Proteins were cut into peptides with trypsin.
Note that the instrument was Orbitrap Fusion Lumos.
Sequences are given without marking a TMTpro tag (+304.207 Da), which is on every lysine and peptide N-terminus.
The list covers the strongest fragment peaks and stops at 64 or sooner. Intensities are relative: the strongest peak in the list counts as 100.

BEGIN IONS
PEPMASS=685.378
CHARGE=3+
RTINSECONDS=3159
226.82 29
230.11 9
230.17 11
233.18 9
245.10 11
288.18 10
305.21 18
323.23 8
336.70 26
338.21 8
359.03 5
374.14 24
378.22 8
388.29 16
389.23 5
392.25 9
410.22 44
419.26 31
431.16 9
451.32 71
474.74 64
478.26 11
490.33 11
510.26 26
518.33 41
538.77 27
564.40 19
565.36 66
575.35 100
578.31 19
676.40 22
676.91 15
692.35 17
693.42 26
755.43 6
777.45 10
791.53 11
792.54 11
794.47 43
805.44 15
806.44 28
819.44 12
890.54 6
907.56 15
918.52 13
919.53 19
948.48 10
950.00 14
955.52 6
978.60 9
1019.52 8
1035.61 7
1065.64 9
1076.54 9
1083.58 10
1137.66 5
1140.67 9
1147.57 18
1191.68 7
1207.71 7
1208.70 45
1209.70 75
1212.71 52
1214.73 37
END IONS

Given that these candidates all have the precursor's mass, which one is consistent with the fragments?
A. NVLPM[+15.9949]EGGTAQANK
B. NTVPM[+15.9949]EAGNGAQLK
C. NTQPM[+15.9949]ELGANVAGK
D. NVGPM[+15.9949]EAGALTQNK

It is D, NVGPM[+15.9949]EAGALTQNK. The matched b and y ions number 4 for A, 4 for B, 2 for C and 15 for D.

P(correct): 99%
Peak annotations:
y1	451.32
y2	565.36
y3	693.42
y4	794.47
y5	907.56
y6	978.60
y7	1035.61
b1	419.26
b2	518.33
b3	575.35
b5	819.44
b6	948.48
b7	1019.52
b8	1076.54
b9	1147.57
y3-NH3	676.40
y4-NH3	777.45
y4-NH3²⁺	389.23
b7-CH4SO	955.52
b9-CH4SO	1083.58
a2	490.33
PM[+15.9949]E internal	374.14
GPM[+15.9949]E internal	431.16
intact tag	305.21
Likely also present: SADNIIK (2+), giving y2 564.40, b3 578.31, b4 692.35, y4 791.53, b5 805.44, b6 918.52